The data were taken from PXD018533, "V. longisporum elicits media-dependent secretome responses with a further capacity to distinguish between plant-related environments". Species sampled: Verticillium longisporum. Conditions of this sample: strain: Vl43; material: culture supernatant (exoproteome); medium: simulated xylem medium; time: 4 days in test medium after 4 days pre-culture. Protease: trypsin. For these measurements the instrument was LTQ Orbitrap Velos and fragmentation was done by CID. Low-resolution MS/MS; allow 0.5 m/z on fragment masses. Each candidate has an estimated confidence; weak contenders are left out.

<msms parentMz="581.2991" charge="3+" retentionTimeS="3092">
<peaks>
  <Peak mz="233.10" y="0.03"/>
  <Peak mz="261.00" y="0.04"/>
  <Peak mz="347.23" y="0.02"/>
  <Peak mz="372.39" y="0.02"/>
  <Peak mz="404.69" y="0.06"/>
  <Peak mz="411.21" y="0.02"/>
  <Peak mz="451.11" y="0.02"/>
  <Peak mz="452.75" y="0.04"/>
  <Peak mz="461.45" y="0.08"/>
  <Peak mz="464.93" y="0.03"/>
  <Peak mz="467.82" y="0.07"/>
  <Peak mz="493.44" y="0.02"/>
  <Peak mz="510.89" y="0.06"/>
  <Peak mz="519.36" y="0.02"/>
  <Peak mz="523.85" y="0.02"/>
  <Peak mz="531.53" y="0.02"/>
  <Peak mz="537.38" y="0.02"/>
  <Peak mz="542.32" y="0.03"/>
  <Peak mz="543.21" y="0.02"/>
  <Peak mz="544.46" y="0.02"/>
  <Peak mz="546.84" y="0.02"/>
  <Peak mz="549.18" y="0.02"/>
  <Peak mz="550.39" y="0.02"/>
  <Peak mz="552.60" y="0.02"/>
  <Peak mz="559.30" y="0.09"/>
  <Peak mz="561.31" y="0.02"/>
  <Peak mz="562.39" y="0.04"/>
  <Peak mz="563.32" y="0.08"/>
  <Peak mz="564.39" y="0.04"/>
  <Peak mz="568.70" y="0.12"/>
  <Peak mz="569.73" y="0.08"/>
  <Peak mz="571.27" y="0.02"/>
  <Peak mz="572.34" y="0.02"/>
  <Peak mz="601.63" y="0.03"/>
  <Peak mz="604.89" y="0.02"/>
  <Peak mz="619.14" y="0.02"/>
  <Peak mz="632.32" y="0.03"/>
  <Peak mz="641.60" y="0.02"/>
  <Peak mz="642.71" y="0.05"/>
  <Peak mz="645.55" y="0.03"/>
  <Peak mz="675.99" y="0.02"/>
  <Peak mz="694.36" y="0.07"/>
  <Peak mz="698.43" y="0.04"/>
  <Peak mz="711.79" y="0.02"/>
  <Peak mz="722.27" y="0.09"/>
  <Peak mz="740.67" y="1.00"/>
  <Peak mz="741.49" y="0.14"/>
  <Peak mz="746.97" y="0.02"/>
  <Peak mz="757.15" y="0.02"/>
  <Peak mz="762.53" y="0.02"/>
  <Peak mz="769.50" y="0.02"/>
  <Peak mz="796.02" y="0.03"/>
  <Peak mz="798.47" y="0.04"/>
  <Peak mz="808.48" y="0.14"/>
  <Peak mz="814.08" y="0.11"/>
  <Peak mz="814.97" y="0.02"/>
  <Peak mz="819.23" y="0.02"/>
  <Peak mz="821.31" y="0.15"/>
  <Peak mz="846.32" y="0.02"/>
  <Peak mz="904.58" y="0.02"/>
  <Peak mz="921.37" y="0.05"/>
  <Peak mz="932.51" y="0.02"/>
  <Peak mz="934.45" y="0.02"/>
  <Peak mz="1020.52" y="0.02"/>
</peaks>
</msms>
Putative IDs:
* FAQIVYVINDM[+15.9949]LGDK [near certain, 99%]
PTMs: oxidation on M11
Molecular formula: C79H124N18O24S
Theoretical neutral mass: 1740.8757 Da
Error: -0.1 ppm
Share of listed intensity explained: 54%
Bond coverage: 6 of 14
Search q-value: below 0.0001
Neutral mass: 1740.875 Da
Order not fixed by the main ion series: F1-Q3, I4-V5, N9-G13, D14-K15
Assignments:
- b3, 347.23
- y7^2+, 404.69
- y8^2+, 461.45
- b8^2+, 467.82
- y9^2+, 510.89
- b5-NH3, 542.32
- b5, 559.30
- y12^2+, 698.43
- b6, 722.27
- b13^2+, 740.67
- y7, 808.48
- b7, 821.31
- y8, 921.37
- b8, 934.45
- y9, 1020.52